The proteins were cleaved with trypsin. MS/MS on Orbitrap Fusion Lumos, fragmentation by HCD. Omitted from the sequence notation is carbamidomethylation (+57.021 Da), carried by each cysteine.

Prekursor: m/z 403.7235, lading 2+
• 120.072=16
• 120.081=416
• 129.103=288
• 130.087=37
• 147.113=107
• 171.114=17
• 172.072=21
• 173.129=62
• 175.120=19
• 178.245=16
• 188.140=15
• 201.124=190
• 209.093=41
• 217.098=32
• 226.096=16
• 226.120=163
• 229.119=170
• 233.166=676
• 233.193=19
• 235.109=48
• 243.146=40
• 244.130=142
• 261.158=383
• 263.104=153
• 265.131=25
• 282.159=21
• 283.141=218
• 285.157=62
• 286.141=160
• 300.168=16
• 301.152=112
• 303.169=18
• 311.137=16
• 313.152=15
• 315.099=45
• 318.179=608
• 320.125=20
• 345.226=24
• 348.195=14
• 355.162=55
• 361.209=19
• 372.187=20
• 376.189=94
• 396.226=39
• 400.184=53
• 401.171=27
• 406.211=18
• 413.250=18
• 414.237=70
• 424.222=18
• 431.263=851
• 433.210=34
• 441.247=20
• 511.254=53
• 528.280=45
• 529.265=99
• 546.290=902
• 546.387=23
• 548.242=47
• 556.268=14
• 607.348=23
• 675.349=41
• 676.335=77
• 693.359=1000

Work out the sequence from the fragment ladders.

Precursor m/z 403.7235, charge 2+, neutral mass 805.432 Da.

Take water plus a proton (19.018) as the start and read the y series from the C-terminus:
y1 147.113: +128.095 = K
y3 318.179: +171.066 = perhaps G + N (order unknown)
y4 431.263: +113.084 = L/I
y6 693.359: +262.096 = perhaps D + F, or M + M (order unknown)
From the last y ion to the intact peptide (MH+): 113.08 = L/I

The b ladder begins at 1.007 (a proton) and is read from the N-terminus:
b2 261.158: +260.151 = perhaps F + L/I (order unknown)
b3 376.189: +115.031 = D
b5 546.290: +170.101 = perhaps A + V, or G + L/I (order unknown)
From the last b ion to the whole peptide (MH+ - H2O): 242.14 = perhaps E + L/I, or K + N (order unknown)

Between the cleavages of b 261.158 and y 693.359, by the precursor mass: 147.07 = F
Between the cleavages of b 546.290 and y 318.179, by the precursor mass: 57.02 = G
Between the cleavages of b 546.290 and y 147.113, by the precursor mass: 114.04 = N

Peptide matched to the spectrum: IFDLGNK, computed mass 805.433 Da. The steps do not tell L from I, so the letters chosen there are not shown by the ladders.

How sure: almost certain, 99%
Annotation:
120.081: imm(F)
129.103: y1-H2O
130.087: y1-NH3
147.113: y1
171.114: int(LG)
172.072: int(GN)
201.124: int(DL-CO)
229.119: int(DL)
233.166: a2
235.109: int(FD-CO)
243.146: y2-H2O
244.130: y2-NH3
261.158: b2
263.104: int(FD)
285.157: int(LGN)
286.141: int(DLG)
300.168: y3-H2O
301.152: y3-NH3
318.179: y3
348.195: a3
376.189: b3
400.184: int(DLGN)
413.250: y4-H2O
414.237: y4-NH3
431.263: y4
433.210: int(FDLG)
528.280: b5-H2O
529.265: y5-NH3
546.290: b5
675.349: y6-H2O
676.335: y6-NH3
693.359: y6